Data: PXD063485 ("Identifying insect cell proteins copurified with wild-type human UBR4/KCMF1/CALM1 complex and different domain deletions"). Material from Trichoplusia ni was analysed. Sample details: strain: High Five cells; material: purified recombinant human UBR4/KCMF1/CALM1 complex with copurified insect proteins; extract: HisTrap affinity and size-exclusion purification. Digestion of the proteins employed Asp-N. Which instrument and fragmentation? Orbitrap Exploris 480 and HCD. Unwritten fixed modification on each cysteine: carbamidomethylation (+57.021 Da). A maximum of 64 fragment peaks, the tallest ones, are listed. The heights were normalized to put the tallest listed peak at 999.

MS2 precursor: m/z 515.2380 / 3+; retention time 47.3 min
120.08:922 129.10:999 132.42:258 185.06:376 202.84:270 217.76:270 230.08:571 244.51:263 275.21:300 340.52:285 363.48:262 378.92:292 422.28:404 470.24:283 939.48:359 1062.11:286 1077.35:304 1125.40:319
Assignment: DNNFNSDSEVFKK 90%
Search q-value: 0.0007
Residues the ladder does not order: D1-N2, N3-N5, S6-V10
Peak identities:
- y1-H2O, 129.10
- F immonium, 120.08
- b2, 230.08
- y3, 422.28
- y8, 939.48
- y2, 275.21
- y8 2+, 470.24